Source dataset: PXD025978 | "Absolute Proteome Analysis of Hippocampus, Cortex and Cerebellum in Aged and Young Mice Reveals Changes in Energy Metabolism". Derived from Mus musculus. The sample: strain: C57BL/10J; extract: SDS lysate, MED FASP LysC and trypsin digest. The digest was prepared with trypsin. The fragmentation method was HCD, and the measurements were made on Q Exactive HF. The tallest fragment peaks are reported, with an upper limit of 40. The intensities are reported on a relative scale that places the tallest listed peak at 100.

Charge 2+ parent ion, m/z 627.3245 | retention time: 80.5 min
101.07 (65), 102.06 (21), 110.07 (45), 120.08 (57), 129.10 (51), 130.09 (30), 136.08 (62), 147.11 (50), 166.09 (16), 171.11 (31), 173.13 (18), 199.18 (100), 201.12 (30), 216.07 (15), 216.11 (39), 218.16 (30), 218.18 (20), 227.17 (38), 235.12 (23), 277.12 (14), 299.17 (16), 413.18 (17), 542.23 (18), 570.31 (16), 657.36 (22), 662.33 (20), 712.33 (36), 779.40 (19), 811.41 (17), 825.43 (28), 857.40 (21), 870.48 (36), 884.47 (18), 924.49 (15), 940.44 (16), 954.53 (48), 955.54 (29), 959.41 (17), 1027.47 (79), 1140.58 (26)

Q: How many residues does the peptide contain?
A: Residue count: 11.

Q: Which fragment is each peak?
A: 147.11 is y_1, 413.18 is y_3, 542.23 is y_4, 712.33 is y_6, 940.44 is y_8, 1027.47 is y_9, 227.17 is b_2, 129.10 is y_1-H2O, 130.09 is y_1-NH3, 199.18 is a_2, 102.06 is imm. E, 136.08 is imm. Y

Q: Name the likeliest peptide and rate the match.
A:
- ILSDIGLEYCK (confident, 99%)

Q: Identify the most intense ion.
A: Assignment for m/z 199.18: a_2, i.e. the first 2 residues (IL), charge 1+, minus CO.

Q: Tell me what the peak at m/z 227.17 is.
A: m/z 227.17, ion b_2, the first 2 residues (IL), charge 1+.

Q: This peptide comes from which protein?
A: Activity-dependent neuroprotector homeobox protein (Adnp, Q9Z103), residues 22 to 32.

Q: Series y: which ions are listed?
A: y1, y3, y4, y6, y8 and y9.